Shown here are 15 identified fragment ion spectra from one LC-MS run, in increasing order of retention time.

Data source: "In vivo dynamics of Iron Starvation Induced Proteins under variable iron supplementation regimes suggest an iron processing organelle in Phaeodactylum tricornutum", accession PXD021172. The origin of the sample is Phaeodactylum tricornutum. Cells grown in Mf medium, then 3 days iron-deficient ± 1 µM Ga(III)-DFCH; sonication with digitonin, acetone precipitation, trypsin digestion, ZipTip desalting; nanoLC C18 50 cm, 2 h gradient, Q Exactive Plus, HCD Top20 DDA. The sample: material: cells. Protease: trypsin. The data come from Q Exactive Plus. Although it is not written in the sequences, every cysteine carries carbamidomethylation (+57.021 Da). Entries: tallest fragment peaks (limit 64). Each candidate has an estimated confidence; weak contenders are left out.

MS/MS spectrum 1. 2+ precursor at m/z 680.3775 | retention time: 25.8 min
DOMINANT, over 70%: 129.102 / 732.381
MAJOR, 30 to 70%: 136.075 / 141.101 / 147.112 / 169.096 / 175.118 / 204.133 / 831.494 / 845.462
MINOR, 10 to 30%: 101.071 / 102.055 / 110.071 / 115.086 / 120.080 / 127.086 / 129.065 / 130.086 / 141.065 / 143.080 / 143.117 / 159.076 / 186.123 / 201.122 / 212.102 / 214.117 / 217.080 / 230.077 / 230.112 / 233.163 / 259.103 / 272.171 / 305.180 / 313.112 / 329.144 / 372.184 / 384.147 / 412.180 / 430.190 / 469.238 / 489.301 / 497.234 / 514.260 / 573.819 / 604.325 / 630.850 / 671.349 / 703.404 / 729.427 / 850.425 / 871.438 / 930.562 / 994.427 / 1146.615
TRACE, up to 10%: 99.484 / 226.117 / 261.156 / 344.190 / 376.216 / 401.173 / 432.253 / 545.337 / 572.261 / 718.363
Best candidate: VNDTVKVDLATGK
Conf.: 99%
Mods: none; Formula: C58H102N16O21; Backbone bonds with an ion: 12 of 12
Assigned peaks:
  147.112 y1
  204.133 y2
  305.180 y3
  376.216 y4
  489.301 y5
  604.325 y6
  703.404 y7
  831.494 y8
  930.562 y9
  1146.615 y11
  573.819 y11²⁺
  630.850 y12²⁺
  214.117 b2
  329.144 b3
  430.190 b4
  871.438 b8
  129.102 y1-H2O
  130.086 y1-NH3
  412.180 b4-H2O
  186.123 a2
  212.102 ATG-H2O internal
  230.112 ATG internal

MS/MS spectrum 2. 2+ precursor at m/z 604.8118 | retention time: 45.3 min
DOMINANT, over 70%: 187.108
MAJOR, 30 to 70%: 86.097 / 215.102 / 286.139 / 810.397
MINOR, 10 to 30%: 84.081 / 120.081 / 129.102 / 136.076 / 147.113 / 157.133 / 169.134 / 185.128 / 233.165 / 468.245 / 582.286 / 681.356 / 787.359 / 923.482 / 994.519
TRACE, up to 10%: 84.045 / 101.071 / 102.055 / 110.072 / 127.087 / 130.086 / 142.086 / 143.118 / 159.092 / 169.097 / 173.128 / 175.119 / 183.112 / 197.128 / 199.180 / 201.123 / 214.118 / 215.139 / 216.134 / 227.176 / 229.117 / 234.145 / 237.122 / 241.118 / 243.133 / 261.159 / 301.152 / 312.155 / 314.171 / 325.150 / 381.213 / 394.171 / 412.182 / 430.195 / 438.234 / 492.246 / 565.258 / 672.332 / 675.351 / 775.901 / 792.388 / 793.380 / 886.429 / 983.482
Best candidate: DVAIEVNSFSK
Conf.: 99%
Mods: none; Formula: C53H85N13O19; Backbone bonds with an ion: 9 of 10
Assigned peaks:
  147.113 y1
  234.145 y2
  381.213 y3
  468.245 y4
  582.286 y5
  681.356 y6
  810.397 y7
  923.482 y8
  994.519 y9
  215.102 b2
  286.139 b3
  129.102 y1-H2O
  130.086 y1-NH3
  216.134 y2-H2O
  565.258 y5-NH3
  792.388 y7-H2O
  187.108 a2
  157.133 AI-CO internal
  185.128 AI internal
  201.123 EV-CO internal
  214.118 VN internal
  215.139 IE-CO internal
  229.117 EV internal
  243.133 IE internal
  301.152 VNS internal
  314.171 AIE internal
  430.195 EVNS internal
  84.045 imm. E-H2O
  84.081 imm. K-NH3
  86.097 imm. L/I
  102.055 imm. E
  120.081 imm. F

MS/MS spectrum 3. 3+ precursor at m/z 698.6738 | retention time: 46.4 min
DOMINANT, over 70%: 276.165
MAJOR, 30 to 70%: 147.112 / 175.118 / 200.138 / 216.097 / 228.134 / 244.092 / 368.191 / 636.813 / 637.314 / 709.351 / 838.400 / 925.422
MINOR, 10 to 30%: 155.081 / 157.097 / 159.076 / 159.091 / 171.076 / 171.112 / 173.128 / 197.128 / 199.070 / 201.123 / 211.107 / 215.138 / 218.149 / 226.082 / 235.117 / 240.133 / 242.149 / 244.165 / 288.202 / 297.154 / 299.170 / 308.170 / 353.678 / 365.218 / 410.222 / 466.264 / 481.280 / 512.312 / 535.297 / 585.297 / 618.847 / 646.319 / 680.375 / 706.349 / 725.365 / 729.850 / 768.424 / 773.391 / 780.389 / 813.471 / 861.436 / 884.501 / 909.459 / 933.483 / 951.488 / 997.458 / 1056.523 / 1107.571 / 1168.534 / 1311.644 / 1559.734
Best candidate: NEYAAPHGFVDLATCTTVK
Conf.: 90%
Mods: only the fixed ones; Formula: C92H140N24O30S; Backbone bonds with an ion: 6 of 18
Assigned peaks:
  147.112 y1
  709.351 y6
  780.389 y7
  1107.571 y10
  773.391 y14²⁺
  244.092 b2
  226.082 b2-H2O
  216.097 a2

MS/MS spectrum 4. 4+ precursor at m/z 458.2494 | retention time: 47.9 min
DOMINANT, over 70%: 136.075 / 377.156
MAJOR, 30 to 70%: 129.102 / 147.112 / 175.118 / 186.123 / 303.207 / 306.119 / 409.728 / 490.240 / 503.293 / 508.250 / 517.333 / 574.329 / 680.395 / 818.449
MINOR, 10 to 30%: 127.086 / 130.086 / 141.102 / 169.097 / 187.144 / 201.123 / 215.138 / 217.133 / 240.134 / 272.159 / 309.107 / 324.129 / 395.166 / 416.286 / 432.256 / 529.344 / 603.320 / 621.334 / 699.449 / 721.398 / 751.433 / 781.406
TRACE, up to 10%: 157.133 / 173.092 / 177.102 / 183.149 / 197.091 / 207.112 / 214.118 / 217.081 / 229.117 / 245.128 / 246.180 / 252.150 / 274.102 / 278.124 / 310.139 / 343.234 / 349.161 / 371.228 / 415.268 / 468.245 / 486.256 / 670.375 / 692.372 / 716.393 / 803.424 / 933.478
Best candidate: NVEALEKLDPFAAEKR
Conf.: 99%
Mods: none; Formula: C81H132N22O26; Backbone bonds with an ion: 8 of 15
Assigned peaks:
  175.118 y1
  432.256 y3
  503.293 y4
  252.150 y4²⁺
  574.329 y5
  721.398 y6
  818.449 y7
  409.728 y7²⁺
  933.478 y8
  214.118 b2
  197.091 b2-NH3
  186.123 a2
  371.228 LEK internal
  486.256 EKLD internal

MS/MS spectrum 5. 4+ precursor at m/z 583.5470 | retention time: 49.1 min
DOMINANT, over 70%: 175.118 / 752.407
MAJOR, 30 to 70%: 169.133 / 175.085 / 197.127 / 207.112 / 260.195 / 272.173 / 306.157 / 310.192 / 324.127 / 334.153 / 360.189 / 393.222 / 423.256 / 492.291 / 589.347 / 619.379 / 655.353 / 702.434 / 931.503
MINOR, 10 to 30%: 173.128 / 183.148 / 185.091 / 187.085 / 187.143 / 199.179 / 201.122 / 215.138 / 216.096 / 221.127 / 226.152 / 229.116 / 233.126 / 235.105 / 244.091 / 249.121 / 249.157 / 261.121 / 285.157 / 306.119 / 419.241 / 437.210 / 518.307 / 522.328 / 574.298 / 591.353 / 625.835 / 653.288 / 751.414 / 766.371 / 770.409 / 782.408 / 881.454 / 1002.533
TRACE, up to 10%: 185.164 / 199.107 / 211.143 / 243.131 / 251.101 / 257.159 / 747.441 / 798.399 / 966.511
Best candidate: GEHLTDLKQLENNSPYVAFR
Conf.: 90%
Mods: none; Formula: C103H159N29O33; Backbone bonds with an ion: 9 of 19
Assigned peaks:
  175.118 y1
  393.222 y3
  492.291 y4
  655.353 y5
  752.407 y6
  324.127 b3
  437.210 b4
  653.288 b6
  766.371 b7
  306.119 b3-H2O
  360.189 PYV internal

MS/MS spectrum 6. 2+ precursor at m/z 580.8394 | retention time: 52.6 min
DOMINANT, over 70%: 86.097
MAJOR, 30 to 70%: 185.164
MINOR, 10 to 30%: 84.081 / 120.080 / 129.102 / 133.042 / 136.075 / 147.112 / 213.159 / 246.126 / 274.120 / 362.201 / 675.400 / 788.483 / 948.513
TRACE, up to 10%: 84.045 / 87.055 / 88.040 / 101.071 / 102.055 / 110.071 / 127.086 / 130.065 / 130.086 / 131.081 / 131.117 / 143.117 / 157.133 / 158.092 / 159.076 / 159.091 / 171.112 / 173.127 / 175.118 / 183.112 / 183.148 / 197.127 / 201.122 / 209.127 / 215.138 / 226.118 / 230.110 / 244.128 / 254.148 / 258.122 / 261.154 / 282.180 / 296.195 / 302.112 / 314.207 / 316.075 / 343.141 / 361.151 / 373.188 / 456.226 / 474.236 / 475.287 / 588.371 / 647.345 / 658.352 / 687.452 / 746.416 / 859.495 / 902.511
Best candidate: VLCLSLITNK
Conf.: 99%
Mods: only the fixed ones; Formula: C51H93N13O15S; Backbone bonds with an ion: 8 of 9
Assigned peaks:
  147.112 y1
  261.154 y2
  362.201 y3
  475.287 y4
  588.371 y5
  675.400 y6
  788.483 y7
  948.513 y8
  213.159 b2
  373.188 b3
  129.102 y1-H2O
  130.086 y1-NH3
  244.128 y2-NH3
  185.164 a2
  173.127 LS-CO internal
  183.112 LS-H2O internal
  197.127 IT-H2O internal
  201.122 LS internal
  215.138 IT internal
  246.126 LC-CO internal
  274.120 LC internal
  296.195 LSL-H2O internal
  314.207 LSL internal
  343.141 CLS-H2O internal
  361.151 CLS internal
  474.236 LCLS internal
  84.081 imm. K-NH3
  86.097 imm. L/I
  87.055 imm. N
  133.042 imm. C(cam)

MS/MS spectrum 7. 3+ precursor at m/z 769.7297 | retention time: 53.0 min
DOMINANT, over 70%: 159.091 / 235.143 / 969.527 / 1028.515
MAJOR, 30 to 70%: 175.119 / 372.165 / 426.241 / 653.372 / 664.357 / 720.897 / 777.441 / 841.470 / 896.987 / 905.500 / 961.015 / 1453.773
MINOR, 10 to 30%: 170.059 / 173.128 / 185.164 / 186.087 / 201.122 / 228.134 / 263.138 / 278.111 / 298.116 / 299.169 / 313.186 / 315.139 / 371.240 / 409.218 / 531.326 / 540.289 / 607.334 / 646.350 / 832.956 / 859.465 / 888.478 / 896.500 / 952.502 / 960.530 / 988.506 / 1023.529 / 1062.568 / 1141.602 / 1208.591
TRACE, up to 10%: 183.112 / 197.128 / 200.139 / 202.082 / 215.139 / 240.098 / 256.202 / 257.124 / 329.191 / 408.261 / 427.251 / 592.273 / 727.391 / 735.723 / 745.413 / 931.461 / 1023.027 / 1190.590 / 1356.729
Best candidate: VYGGYSNLPSKLPYDLNPPGR
Conf.: 99%
Mods: none; Formula: C106H159N27O31; Backbone bonds with an ion: 11 of 20
Assigned peaks:
  175.119 y1
  329.191 y3
  426.241 y4
  540.289 y5
  653.372 y6
  931.461 y8
  1028.515 y9
  1141.602 y10
  1356.729 y12
  1453.773 y13
  727.391 y13²⁺
  1023.027 y19²⁺
  263.138 b2
  409.218 y4-NH3
  235.143 a2
  278.111 YGG internal
  313.186 PSK internal
  1023.529 y19²⁺ isotope

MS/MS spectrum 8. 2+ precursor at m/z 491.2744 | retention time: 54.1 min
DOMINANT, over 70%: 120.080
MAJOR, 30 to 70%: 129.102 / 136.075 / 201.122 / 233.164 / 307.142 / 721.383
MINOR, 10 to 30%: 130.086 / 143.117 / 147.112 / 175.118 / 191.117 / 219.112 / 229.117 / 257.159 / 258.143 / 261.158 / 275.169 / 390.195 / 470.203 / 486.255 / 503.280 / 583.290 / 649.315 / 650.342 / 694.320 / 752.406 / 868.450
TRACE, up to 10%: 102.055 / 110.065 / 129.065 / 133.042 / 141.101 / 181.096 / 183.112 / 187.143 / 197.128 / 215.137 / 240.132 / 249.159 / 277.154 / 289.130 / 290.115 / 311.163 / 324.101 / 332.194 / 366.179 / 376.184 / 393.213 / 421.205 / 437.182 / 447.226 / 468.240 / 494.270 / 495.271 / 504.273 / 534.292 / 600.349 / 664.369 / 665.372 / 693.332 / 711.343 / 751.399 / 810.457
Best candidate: IFAFLDQK
Conf.: 99%
Mods: none; Formula: C48H72N10O12; Backbone bonds with an ion: 7 of 7
Assigned peaks:
  147.112 y1
  275.169 y2
  390.195 y3
  503.280 y4
  650.342 y5
  721.383 y6
  868.450 y7
  261.158 b2
  332.194 b3
  129.102 y1-H2O
  130.086 y1-NH3
  257.159 y2-H2O
  258.143 y2-NH3
  486.255 y4-NH3
  233.164 a2
  191.117 FA-CO internal
  219.112 FA internal
  366.179 FAF internal
  376.184 FLD internal
  120.080 imm. F
Probable second peptide in the scan: DIKEYLQLYCK, 3+, precursor 491.59. Ions: b2 229.117, y2 307.142, y3 470.203, y4 583.290, b5 649.315, y5 711.343

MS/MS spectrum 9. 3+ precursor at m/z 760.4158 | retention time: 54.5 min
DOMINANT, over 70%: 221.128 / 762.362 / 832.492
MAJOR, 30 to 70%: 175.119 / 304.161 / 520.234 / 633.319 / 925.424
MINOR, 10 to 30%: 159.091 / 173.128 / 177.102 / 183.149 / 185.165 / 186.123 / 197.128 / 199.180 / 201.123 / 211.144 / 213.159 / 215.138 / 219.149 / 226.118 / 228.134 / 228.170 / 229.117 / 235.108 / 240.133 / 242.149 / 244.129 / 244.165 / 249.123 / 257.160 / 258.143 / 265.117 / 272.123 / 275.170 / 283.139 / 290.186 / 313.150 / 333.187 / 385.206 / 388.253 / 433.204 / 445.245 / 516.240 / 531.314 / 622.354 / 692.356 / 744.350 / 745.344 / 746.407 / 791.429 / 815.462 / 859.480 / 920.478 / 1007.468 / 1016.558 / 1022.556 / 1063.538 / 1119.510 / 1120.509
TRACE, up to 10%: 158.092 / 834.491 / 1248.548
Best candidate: TFSDKLVELNDGKPISFLQK
Conf.: 90%
Mods: none; Formula: C104H167N25O32; Backbone bonds with an ion: 8 of 19
Assigned peaks:
  275.170 y2
  388.253 y3
  622.354 y5
  832.492 y7
  249.123 b2
  692.356 b6
  791.429 b7
  920.478 b8
  257.160 y2-H2O
  258.143 y2-NH3
  815.462 y7-NH3
  221.128 a2
  445.245 PISF internal

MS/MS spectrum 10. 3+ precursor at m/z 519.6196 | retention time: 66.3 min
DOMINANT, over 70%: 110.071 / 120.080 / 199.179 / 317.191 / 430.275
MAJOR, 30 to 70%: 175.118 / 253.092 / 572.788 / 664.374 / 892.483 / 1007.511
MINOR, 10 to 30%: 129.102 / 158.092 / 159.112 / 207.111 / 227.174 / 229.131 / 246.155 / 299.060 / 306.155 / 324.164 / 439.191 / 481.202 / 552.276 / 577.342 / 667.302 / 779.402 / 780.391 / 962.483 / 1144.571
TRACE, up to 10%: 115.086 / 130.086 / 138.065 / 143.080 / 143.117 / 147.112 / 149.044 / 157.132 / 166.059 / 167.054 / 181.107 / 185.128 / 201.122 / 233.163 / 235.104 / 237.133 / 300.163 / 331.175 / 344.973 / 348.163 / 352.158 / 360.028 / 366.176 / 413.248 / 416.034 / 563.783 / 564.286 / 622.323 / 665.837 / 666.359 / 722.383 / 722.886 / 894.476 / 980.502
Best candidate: LLSVHDLDSFLAAR
Conf.: 99%
Mods: none; Formula: C70H113N19O21; Backbone bonds with an ion: 13 of 13
Assigned peaks:
  175.118 y1
  246.155 y2
  317.191 y3
  430.275 y4
  577.342 y5
  664.374 y6
  779.402 y7
  892.483 y8
  1007.511 y9
  1144.571 y10
  572.788 y10²⁺
  622.323 y11²⁺
  665.837 y12²⁺
  722.383 y13²⁺
  227.174 b2
  980.502 b9
  564.286 b10²⁺
  158.092 y1-NH3
  229.131 y2-NH3
  300.163 y3-NH3
  413.248 y4-NH3
  563.783 y10-H2O²⁺
  962.483 b9-H2O
  199.179 a2
  115.086 AA-CO internal
  143.080 AA internal
  157.132 LA-CO internal
  185.128 LA internal
  201.122 LS internal
  237.133 VH internal
  253.092 HD internal
  306.155 SVH-H2O internal
  324.164 SVH internal
  352.158 VHD internal
  366.176 HDL internal
  439.191 SVHD internal
  481.202 HDLD internal
  110.071 imm. H
  120.080 imm. F
  722.886 y13²⁺ isotope

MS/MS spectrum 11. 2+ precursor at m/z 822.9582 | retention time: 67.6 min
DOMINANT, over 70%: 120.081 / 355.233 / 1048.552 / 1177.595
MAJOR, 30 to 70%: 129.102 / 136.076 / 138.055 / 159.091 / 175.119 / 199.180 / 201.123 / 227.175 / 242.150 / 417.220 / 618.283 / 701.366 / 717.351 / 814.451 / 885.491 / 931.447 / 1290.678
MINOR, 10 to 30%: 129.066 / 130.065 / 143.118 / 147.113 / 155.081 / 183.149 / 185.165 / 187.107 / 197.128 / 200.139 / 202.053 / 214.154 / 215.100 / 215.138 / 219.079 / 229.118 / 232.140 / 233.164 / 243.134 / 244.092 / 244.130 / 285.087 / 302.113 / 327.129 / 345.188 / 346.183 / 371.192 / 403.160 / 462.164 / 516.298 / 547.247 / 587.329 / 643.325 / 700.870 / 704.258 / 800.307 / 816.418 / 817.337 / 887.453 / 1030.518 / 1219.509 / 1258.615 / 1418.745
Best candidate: LLQIEYALNAVANGR
Conf.: 99%
Mods: none; Formula: C73H121N21O22; Backbone bonds with an ion: 12 of 14
Assigned peaks:
  175.119 y1
  232.140 y2
  346.183 y3
  417.220 y4
  587.329 y6
  701.366 y7
  814.451 y8
  885.491 y9
  1048.552 y10
  1177.595 y11
  1290.678 y12
  1418.745 y13
  227.175 b2
  355.233 b3
  700.870 y13-H2O²⁺
  199.180 a2
  214.154 LQ-CO internal
  215.138 IE-CO internal
  242.150 LQ internal
  243.134 IE internal
  371.192 QIE internal
  136.076 imm. Y

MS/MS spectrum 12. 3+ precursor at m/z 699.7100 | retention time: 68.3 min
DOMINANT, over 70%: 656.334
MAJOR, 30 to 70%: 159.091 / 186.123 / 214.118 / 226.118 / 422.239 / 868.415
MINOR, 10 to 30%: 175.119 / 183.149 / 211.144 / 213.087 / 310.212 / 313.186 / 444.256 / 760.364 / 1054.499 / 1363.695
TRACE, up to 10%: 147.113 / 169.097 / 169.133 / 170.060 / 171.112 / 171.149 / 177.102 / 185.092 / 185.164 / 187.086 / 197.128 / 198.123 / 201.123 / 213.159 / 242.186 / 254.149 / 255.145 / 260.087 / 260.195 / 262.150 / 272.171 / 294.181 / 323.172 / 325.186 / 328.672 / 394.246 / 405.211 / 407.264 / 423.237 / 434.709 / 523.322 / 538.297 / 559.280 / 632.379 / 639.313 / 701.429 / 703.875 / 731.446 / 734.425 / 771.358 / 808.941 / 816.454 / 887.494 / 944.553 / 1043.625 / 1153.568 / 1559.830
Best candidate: NVVPQPVPLVWPDPDTAPR
Conf.: 99%
Mods: none; Formula: C97H149N25O27; Backbone bonds with an ion: 13 of 18
Assigned peaks:
  175.119 y1
  272.171 y2
  444.256 y4
  559.280 y5
  656.334 y6
  328.672 y6²⁺
  771.358 y7
  868.415 y8
  434.709 y8²⁺
  1054.499 y9
  1153.568 y10
  1363.695 y12
  1559.830 y14
  214.118 b2
  313.186 b3
  538.297 b5
  734.425 b7
  944.553 b9
  1043.625 b10
  255.145 y2-NH3
  639.313 y6-NH3
  186.123 a2
  169.097 AP internal
  169.133 VP-CO internal
  183.149 PL-CO internal
  185.092 PD-CO internal
  185.164 LV-CO internal
  197.128 VP internal
  198.123 PQ-CO internal
  211.144 PL internal
  213.087 PD internal
  213.159 LV internal
  226.118 PQ internal
  294.181 PVP internal
  310.212 VPL internal
  323.172 PQP internal
  325.186 VPQ internal
  407.264 PVPL internal
  422.239 VPQP internal
  632.379 PQPVPL internal
  159.091 imm. W

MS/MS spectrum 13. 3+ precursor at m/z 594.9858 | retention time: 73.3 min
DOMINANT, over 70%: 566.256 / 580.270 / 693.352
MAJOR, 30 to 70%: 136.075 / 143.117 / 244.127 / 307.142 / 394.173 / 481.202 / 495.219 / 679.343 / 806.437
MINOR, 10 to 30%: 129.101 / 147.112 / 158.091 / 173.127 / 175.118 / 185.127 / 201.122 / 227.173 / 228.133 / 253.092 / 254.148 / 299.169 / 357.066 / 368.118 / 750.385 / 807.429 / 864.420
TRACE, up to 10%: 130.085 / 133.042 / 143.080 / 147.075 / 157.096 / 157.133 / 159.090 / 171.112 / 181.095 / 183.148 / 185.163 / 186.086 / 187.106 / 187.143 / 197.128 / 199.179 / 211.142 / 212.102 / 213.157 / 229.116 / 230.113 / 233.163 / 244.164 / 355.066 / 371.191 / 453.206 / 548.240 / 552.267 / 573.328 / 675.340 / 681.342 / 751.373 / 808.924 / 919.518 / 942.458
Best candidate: DHDLVILLNAIATSCK
Conf.: 99%
Mods: only the fixed ones; Formula: C77H131N21O25S; Backbone bonds with an ion: 14 of 15
Assigned peaks:
  147.112 y1
  307.142 y2
  394.173 y3
  495.219 y4
  566.256 y5
  679.343 y6
  750.385 y7
  864.420 y8
  253.092 b2
  368.118 b3
  481.202 b4
  580.270 b5
  693.352 b6
  806.437 b7
  919.518 b8
  129.101 y1-H2O
  130.085 y1-NH3
  675.340 b6-H2O
  453.206 a4
  157.133 AI-CO internal
  158.091 NA-CO internal
  185.127 AI internal
  185.163 LV-CO internal
  186.086 NA internal
  199.179 IL-CO internal
  201.122 DL-CO internal
  213.157 LV internal
  227.173 IL internal
  228.133 LN internal
  229.116 DL internal
  299.169 LNA internal
  133.042 imm. C(cam)

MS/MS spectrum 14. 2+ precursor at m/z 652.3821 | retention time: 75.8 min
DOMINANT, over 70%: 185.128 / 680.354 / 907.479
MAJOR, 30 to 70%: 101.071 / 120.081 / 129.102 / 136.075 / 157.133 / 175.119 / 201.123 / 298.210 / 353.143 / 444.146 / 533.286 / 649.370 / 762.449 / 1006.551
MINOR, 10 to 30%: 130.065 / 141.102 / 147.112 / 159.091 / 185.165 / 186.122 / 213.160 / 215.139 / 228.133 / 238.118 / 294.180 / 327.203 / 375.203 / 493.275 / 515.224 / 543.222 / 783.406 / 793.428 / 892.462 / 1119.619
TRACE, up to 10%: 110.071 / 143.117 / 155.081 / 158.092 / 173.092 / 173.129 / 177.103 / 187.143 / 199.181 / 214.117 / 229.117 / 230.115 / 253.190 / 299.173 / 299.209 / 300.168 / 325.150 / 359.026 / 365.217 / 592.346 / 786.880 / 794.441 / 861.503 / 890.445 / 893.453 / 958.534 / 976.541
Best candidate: AILVNIFGGIMR
Conf.: 99%
Mods: none; Formula: C60H102N16O14S; Backbone bonds with an ion: 6 of 11
Assigned peaks:
  175.119 y1
  533.286 y5
  680.354 y6
  907.479 y8
  1006.551 y9
  185.128 b2
  298.210 b3
  158.092 y1-NH3
  890.445 y8-NH3
  157.133 a2
  185.165 LV-CO internal
  186.122 VN-CO internal
  213.160 LV internal
  214.117 VN internal
  228.133 NI internal
  327.203 LVN internal
  375.203 NIF internal
  120.081 imm. F

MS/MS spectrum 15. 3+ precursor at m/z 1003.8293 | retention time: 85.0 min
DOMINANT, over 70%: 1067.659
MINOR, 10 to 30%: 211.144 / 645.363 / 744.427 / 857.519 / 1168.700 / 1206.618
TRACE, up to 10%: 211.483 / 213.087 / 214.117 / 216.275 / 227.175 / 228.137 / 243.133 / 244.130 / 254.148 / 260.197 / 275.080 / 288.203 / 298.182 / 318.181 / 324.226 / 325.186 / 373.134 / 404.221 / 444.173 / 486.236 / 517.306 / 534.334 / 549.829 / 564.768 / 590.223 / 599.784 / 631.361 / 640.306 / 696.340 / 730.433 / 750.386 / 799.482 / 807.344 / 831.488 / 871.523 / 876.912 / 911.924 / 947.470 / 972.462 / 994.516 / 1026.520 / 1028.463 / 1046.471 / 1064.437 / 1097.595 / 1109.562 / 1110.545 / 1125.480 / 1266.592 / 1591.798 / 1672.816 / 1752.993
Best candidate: DAADACLTTYAVSDCNLTPILVQLGATR
Conf.: 90%
Mods: only the fixed ones; Formula: C127H209N35O45S2; Backbone bonds with an ion: 9 of 27
Assigned peaks:
  404.221 y4
  517.306 y5
  645.363 y6
  744.427 y7
  857.519 y8
  1067.659 y10
  534.334 y10²⁺
  1168.700 y11
  373.134 b4
  444.173 b5
  1064.437 b10-H2O
  211.144 PI internal
  227.175 IL internal
  275.080 CN internal
  324.226 PIL internal